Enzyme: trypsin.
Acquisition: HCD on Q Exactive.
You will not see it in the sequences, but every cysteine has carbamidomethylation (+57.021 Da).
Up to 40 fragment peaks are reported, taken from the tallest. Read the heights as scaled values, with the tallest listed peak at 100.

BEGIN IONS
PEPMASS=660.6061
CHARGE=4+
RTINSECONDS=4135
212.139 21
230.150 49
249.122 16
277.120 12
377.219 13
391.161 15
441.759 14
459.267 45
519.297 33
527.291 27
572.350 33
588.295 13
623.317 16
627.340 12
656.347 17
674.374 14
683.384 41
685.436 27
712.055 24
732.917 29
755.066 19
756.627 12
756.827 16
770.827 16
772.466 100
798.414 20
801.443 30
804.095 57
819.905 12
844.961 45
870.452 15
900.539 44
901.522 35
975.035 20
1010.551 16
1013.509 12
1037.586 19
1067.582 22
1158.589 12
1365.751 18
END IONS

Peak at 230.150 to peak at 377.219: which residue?
That is a gap of 147.069, so it matches phenylalanine (F) (residue mass 147.068).

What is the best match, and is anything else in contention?
- TKFENAFLSHVISQHQSLLGNIR: 99%

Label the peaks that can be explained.
459.267 -> y4, 572.350 -> y5, 685.436 -> y6, 772.466 -> y7, 900.539 -> y8, 1037.586 -> y9, 519.297 -> y9^2+, 1365.751 -> y12, 683.384 -> y12^2+, 732.917 -> y13^2+, 801.443 -> y14^2+, 844.961 -> y15^2+, 975.035 -> y17^2+, 1010.551 -> y18^2+, 1067.582 -> y19^2+, 712.055 -> y19^3+, 755.066 -> y20^3+, 804.095 -> y21^3+, 230.150 -> b2, 377.219 -> b3, 588.295 -> b10^2+, 870.452 -> b15^2+, 623.317 -> b16^3+, 441.759 -> y8-H2O^2+, 674.374 -> y12-H2O^2+, 212.139 -> b2-H2O, 656.347 -> prec-NH3^4+, 249.122 -> internal-FE-CO, 277.120 -> internal-FE, 391.161 -> internal-FEN

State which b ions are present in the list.
b2, b3, b10, b15 and b16.